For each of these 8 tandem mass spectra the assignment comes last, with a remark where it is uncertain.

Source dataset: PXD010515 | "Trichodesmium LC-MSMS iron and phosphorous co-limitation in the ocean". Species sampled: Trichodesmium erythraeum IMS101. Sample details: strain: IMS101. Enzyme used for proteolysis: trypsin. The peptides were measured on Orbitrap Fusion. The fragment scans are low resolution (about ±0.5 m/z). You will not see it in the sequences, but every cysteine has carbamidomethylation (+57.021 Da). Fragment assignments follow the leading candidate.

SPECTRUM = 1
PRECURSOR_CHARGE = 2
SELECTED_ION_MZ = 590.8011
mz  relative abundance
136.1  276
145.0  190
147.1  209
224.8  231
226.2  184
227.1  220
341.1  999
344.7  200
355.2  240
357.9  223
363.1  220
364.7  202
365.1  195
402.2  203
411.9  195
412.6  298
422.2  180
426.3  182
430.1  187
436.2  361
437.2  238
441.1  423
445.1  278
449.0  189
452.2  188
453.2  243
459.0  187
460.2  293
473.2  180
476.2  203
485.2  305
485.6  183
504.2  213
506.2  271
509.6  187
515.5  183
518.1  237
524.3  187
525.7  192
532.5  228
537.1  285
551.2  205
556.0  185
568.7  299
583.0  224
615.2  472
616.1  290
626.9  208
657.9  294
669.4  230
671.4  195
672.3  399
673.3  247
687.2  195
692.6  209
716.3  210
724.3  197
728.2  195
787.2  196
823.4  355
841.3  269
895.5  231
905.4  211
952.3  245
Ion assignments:
ion	m/z
b(4)	402.2
y(3)	436.2
b(5)-H2O	485.2
b(8)-H2O	841.3
Candidates: {"KSEGTIENFR": "30%"}
Measured neutral mass: 1179.588 Da

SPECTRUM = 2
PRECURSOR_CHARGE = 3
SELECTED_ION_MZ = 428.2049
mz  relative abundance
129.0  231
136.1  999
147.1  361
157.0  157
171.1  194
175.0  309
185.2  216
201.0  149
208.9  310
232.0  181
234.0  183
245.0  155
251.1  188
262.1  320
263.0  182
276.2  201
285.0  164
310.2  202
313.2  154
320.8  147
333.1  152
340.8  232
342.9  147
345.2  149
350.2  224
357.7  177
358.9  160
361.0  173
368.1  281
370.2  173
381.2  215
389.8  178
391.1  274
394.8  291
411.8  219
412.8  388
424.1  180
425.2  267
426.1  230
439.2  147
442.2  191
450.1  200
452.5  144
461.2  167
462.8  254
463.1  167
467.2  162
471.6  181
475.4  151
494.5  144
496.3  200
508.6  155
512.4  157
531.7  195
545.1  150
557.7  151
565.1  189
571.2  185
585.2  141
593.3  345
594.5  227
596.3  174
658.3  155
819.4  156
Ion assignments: no ion series assigned
Candidates: no reliable match
Measured neutral mass: 1281.593 Da

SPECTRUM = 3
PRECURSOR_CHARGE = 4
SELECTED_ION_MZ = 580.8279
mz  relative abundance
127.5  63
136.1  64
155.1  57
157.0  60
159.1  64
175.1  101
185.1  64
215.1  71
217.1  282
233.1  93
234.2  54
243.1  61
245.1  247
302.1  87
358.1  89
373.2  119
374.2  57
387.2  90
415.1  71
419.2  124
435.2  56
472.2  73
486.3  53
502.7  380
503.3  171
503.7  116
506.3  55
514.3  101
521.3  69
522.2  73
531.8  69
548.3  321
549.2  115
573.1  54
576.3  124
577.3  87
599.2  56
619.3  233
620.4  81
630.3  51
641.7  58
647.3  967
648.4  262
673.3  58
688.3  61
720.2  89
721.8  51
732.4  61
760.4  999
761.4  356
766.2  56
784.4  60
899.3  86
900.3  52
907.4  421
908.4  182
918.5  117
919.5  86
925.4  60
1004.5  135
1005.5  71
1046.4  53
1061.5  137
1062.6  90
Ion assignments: no ion series assigned
Candidates: not identified
Measured neutral mass: 2319.282 Da

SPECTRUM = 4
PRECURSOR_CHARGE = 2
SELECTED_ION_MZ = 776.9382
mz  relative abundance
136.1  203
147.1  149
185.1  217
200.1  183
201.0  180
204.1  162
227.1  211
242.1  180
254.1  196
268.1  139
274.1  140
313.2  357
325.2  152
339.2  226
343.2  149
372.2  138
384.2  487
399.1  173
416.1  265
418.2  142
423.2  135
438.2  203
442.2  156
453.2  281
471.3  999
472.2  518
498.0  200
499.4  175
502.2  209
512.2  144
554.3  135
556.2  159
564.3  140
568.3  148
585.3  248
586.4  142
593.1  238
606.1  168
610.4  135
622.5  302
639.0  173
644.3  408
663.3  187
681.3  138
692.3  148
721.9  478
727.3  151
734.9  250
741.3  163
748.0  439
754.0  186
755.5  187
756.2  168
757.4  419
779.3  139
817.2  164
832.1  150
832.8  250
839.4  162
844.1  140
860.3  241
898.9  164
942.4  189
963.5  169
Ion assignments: no ion series assigned
Candidates: no peptide assigned
Measured neutral mass: 1551.862 Da

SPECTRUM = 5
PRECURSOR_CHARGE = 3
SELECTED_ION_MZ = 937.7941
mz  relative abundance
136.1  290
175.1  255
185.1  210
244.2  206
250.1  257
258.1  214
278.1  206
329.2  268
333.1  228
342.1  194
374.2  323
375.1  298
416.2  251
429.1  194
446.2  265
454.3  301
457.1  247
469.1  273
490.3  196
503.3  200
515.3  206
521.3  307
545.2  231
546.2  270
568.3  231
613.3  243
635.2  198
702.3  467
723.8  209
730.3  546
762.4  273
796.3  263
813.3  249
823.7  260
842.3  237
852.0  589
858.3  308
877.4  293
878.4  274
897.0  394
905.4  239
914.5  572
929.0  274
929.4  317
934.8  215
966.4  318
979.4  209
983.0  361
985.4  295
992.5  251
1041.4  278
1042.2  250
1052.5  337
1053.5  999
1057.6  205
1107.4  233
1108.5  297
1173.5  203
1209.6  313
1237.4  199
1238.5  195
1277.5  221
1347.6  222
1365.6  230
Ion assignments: no ion series assigned
Candidates: no reliable match
Measured neutral mass: 2810.360 Da

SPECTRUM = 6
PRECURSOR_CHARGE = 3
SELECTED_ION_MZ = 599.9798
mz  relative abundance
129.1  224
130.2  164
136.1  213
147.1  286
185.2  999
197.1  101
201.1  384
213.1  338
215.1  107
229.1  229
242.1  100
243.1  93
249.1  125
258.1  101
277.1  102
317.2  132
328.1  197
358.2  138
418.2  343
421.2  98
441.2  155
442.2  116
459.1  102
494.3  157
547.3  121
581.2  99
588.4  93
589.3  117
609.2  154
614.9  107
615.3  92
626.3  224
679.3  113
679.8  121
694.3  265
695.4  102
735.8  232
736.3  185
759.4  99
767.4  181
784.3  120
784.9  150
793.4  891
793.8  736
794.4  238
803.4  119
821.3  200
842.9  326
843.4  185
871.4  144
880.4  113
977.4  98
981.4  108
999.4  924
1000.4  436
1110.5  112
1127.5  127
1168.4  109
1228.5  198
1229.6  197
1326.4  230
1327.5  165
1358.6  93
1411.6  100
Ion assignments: no ion series assigned
Candidates: no reliable match
Measured neutral mass: 1796.918 Da

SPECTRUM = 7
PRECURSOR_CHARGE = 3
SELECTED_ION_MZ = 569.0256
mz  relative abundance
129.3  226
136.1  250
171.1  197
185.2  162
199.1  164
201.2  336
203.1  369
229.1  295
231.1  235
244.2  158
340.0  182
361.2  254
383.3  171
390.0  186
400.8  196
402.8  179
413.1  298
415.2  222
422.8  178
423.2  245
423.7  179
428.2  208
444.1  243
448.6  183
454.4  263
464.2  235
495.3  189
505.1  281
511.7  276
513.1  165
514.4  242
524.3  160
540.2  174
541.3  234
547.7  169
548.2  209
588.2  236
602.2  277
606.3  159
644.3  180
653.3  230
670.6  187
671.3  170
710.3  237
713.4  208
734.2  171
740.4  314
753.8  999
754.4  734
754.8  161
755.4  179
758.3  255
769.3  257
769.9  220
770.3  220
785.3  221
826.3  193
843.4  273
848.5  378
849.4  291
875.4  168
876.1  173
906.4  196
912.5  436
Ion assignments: no ion series assigned
Candidates: unassigned
Measured neutral mass: 1704.055 Da

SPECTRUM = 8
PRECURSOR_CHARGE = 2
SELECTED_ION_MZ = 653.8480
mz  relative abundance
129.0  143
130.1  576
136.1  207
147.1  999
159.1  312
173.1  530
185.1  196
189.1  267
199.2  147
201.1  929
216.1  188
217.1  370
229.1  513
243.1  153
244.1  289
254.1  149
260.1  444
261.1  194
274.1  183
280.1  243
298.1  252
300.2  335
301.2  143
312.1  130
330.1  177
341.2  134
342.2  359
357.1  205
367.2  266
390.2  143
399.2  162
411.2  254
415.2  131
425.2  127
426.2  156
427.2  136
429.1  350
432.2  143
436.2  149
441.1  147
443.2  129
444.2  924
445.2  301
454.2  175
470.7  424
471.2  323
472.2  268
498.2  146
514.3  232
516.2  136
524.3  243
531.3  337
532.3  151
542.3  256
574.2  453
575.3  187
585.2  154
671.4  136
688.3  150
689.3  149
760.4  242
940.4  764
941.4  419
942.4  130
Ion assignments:
ion	m/z
y(1)-H2O	129.0
y(1)	147.1
a(2)	173.1
b(2)	201.1
y(2)-NH3	243.1
y(2)	260.1
b(3)	300.2
y(3)-NH3	330.1
b(4)-H2O	411.2
y(4)-H2O	426.2
b(4)	429.1
y(4)	444.2
y(4) 13C	445.2
y(5)-NH3 or a(5)	514.3
b(5)-H2O	524.3
y(5)	531.3
y(5) 13C	532.3
b(5)	542.3
b(6)-H2O	671.4
Candidates: {"SLVELFSSPSLQ": "99%"}
Modifications: none | Error: -0.1 ppm | Bond coverage: 8 of 11 | Source protein: NmrA-like (Tery_1003, Q117E3) | Location: 210-221 | Measured neutral mass: 1305.681 Da